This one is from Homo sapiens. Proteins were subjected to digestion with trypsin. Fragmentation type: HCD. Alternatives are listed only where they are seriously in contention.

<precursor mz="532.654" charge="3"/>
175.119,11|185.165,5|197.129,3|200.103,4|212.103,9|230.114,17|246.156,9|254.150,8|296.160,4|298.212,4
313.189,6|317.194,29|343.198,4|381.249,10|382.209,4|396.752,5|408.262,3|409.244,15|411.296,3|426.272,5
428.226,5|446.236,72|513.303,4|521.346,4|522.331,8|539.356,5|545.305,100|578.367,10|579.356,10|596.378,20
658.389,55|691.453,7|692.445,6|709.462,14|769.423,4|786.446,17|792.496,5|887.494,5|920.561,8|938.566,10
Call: QALLLGLTQLVEAAR
Posterior probability: 99%
Intensity explained: 92%; Bonds covered: 13 of 14; From protein: Soluble scavenger receptor cysteine-rich domain-containing protein SSC5D (SSC5D, A1L4H1); Location: 1519-1533; Organism: Homo sapiens; Observed mass: 1594.940 Da; Stretches of unproven order: Q1-A2
Ion assignments:
- y5, 545.305
- y4, 446.236
- y6, 658.389
- y3, 317.194
- b6, 596.378
- internal TQ, 230.114
- y7, 786.446
- b4-NH3, 409.244
- b7, 709.462
- y1, 175.119
- b6-NH3, 579.356
- b9, 938.566
- b6-H2O, 578.367
- y2, 246.156
- internal TQ-H2O, 212.103
- b5-NH3, 522.331
- b9-H2O, 920.561
- b7-H2O, 691.453
- b3, 313.189
- b4, 426.272
- b5, 539.356
- b8-H2O, 792.496
- y4-H2O, 428.226
- y8, 887.494
- internal ALL, 298.212
- b5-H2O, 521.346
- y7-NH3, 769.423
- internal LTQ, 343.198
- b2, 200.103
- b3-NH3, 296.160
- internal ALLL, 411.296
- b4-H2O, 408.262